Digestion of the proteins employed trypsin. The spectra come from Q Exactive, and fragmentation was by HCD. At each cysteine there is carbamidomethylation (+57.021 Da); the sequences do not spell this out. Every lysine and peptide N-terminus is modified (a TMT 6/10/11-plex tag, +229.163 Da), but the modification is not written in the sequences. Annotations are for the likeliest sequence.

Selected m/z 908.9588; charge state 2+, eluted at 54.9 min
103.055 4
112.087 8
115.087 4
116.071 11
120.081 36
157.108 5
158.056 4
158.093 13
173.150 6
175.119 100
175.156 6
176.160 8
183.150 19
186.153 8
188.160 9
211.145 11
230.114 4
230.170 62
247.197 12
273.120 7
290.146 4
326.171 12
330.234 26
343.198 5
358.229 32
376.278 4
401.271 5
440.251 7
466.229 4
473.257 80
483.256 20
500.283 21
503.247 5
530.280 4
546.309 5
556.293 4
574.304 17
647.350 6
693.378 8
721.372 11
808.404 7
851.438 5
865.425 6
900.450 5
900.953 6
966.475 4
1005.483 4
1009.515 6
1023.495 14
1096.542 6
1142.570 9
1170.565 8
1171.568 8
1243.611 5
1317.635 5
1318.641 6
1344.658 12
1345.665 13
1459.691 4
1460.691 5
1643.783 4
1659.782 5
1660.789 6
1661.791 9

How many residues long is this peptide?
A total of 14 residues.

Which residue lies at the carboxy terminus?
Arginine [R].

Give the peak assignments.
imm(R-NH3) 112.09
imm(F) 120.08
y1-H2O 157.11
y1-NH3 158.09
y1 175.12
int PL-CO 183.15
int PL 211.15
whole tag 230.17
y2-NH3 273.12
y2 290.15
int PLD 326.17
a1 330.23
b1 358.23
b2 473.26
y4-NH3 483.26
y4 500.28
a3 546.31
b3-H2O 556.29
b3 574.30
y5 647.35
a4 693.38
b4 721.37
b5 808.40
y7 851.44
b6 865.43
precursor-NH3++ 900.45
precursor-NH3++ isotope 900.95
b7 966.48
b8-H2O 1005.48
y9 1009.52
b8 1023.50
y10 1096.54
a9 1142.57
b9 1170.57
b9 isotope 1171.57
y11 1243.61
b10 1317.64
b10 isotope 1318.64
y12 1344.66
y12 isotope 1345.67
y13 1459.69
y13 isotope 1460.69

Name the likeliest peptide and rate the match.
* QDTFSGTGFFPLDR - very strong, 99%

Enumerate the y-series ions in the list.
y1, y2, y4, y5, y7, y9, y10, y11, y12 and y13.

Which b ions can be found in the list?
b1, b2, b3, b4, b5, b6, b7, b8, b9 and b10.